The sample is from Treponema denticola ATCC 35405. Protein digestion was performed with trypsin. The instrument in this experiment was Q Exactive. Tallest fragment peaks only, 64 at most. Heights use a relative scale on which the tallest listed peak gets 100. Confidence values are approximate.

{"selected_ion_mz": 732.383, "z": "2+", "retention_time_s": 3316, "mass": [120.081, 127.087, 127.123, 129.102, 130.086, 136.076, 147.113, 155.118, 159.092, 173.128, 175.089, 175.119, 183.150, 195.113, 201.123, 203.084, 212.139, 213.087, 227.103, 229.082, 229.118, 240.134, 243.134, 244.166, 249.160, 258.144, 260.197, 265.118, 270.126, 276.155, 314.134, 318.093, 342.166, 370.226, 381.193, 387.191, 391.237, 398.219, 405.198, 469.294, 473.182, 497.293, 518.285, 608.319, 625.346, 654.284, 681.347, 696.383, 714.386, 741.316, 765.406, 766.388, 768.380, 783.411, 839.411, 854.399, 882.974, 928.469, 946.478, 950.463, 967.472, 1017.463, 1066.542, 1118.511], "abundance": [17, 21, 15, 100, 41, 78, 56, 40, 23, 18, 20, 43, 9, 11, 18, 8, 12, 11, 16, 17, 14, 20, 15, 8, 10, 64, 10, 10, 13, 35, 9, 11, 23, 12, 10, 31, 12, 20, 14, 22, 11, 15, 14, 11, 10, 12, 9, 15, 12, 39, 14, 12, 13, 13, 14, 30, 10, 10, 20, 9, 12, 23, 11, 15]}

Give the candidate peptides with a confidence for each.
(+26)-KGWVQASYLEEK
Estimated confidence: 0.90
Other candidates: none in contention

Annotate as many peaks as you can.
a1 127.123, y1-H2O 129.102, y1-NH3 130.086, Y immonium 136.076, y1 147.113, b1 155.118, W immonium 159.092, b2-NH3 195.113, b2 212.139, int(LE) 243.134, y2-H2O 258.144, y2 276.155, a3 370.226, b3-NH3 381.193, y3-H2O 387.191, b3 398.219, y3 405.198, y4 518.285, b5-NH3 608.319, b5 625.346, y5 681.347, b6 696.383, b7-H2O 765.406, b7-NH3 766.388, y6 768.380, b7 783.411, y7 839.411, b8-H2O 928.469, b8 946.478, y8 967.472, y9 1066.542

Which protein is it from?
Lipoprotein (TDE_2390, Q73JM7), residues 336 to 347.

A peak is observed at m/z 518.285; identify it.
m/z 518.285 is assigned as y4, that is, the last 4 residues (LEEK), charge 1+.

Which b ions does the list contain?
b1, b2, b3, b5, b6, b7 and b8.